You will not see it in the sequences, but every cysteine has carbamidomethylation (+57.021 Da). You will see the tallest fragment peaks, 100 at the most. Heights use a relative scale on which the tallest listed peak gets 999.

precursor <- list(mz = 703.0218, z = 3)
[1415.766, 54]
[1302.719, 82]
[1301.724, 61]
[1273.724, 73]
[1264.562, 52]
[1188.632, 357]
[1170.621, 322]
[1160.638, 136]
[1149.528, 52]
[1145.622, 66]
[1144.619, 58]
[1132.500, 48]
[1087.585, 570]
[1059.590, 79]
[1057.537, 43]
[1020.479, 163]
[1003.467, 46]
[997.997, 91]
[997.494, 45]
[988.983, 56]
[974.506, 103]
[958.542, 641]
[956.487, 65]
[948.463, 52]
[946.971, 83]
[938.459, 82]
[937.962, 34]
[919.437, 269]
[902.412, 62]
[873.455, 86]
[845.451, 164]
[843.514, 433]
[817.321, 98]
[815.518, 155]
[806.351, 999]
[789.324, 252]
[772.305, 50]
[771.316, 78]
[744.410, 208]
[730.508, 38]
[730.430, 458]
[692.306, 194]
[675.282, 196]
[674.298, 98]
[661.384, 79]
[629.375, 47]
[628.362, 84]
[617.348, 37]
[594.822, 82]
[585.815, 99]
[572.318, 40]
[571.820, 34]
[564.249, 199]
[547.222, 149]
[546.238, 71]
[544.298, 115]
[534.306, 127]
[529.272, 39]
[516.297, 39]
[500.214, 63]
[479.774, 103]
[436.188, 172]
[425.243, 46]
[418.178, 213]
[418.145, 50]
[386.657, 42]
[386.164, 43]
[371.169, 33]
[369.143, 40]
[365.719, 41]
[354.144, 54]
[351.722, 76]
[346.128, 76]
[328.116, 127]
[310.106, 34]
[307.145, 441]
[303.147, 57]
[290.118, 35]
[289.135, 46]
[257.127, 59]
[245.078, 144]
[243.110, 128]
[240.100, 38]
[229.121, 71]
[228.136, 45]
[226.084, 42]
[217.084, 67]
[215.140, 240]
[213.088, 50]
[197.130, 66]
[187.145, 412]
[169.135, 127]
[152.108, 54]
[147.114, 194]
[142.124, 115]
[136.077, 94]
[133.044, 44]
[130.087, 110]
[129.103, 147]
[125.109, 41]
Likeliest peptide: LTYRPVIDETLNQQECK (99%)
PTMs: only the fixed ones
Molecular formula: C90H147N25O31S
Calculated mass: 2106.0416 Da
Precursor error: +1.0 ppm
Bonds covered: 14 of 16
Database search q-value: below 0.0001
Observed mass: 2106.044 Da
Stretches of unproven order: Y3-R4, P5-V6
Fragment annotation:
- 147.114: y1+
- 307.145: y2+
- 436.188: y3+
- 564.249: y4+
- 692.306: y5+
- 806.351: y6+
- 919.437: y7+
- 1020.479: y8+
- 1149.528: y9+
- 1264.562: y10+
- 946.971: y15++
- 997.494: y16++
- 215.140: b2+
- 534.306: b4+
- 730.430: b6+
- 365.719: b6++
- 843.514: b7+
- 958.542: b8+
- 479.774: b8++
- 1087.585: b9+
- 544.298: b9++
- 1188.632: b10+
- 594.822: b10++
- 1301.724: b11+
- 1415.766: b12+
- 129.103: y1-H2O+
- 130.087: y1-NH3+
- 289.135: y2-H2O+
- 290.118: y2-NH3+
- 418.178: y3-H2O+
- 546.238: y4-H2O+
- 547.222: y4-NH3+
- 674.298: y5-H2O+
- 675.282: y5-NH3+
- 789.324: y6-NH3+
- 902.412: y7-NH3+
- 1003.467: y8-NH3+
- 1132.500: y9-NH3+
- 937.962: y15-H2O++
- 938.459: y15-NH3++
- 988.983: y16-NH3++
- 197.130: b2-H2O+
- 516.297: b4-H2O+
- 1170.621: b10-H2O+
- 585.815: b10-H2O++
- 187.145: a2+
- 815.518: a7+
- 1059.590: a9+
- 1160.638: a10+
- 1273.724: a11+
- 217.084: internal DE-CO
- 228.136: internal LN
- 229.121: internal ID
- 243.110: internal NQ
- 245.078: internal DE
- 257.127: internal QQ
- 328.116: internal DET-H2O
- 346.128: internal DET
- 371.169: internal NQQ
- 418.145: internal QEC
- 425.243: internal PVID
- 500.214: internal NQQE
- 133.044: imm(C(cam))
- 136.077: imm(Y)
- 997.997: y16++ M+1
- 1302.719: b11+ M+1

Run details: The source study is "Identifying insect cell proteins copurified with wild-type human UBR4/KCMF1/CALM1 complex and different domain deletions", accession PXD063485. Species of origin: Trichoplusia ni. Sample conditions: strain: High Five cells; material: purified recombinant human UBR4/KCMF1/CALM1 complex with copurified insect proteins; extract: HisTrap affinity and size-exclusion purification. Enzyme used for proteolysis: trypsin. Spectra were acquired by HCD fragmentation; the instrument was Orbitrap Exploris 480.